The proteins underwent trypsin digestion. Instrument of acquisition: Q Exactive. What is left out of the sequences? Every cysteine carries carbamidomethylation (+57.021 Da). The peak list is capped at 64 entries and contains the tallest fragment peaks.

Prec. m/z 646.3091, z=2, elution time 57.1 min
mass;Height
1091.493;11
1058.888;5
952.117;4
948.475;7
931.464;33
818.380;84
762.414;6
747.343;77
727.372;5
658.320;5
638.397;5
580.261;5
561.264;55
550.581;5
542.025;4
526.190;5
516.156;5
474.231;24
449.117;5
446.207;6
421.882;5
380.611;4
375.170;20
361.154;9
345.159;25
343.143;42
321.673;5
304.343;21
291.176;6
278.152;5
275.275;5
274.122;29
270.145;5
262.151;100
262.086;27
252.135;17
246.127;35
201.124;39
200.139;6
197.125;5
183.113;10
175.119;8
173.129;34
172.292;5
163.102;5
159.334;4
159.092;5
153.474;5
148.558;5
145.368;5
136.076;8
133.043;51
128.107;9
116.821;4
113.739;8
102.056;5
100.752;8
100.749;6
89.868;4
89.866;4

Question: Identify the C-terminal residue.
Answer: R (arginine).

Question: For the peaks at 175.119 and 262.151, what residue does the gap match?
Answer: Peak-to-peak difference 87.032; matches serine (S), residue mass 87.032.

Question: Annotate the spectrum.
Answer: 175.119 [y1], 262.151 [y2], 561.264 [y5], 747.343 [y6], 931.464 [y8], 1091.493 [y9], 201.124 [b2], 361.154 [b3], 818.380 [b7], 183.113 [b2-H2O], 343.143 [b3-H2O], 173.129 [a2], 246.127 [internal CL-CO], 262.086 [internal TC], 274.122 [internal CL], 345.159 [internal CLA], 375.170 [internal TCL], 446.207 [internal TCLA], 133.043 [immonium C(cam)], 159.092 [immonium W]

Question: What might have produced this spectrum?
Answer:
#1 VTCLAWSPDSR - 0.99

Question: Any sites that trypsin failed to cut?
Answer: Zero missed sites.

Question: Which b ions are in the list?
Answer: b2, b3 and b7.

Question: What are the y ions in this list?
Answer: y1, y2, y5, y6, y8 and y9.

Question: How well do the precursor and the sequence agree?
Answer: From the calculated m/z, 646.3086, an error of +0.8 ppm follows.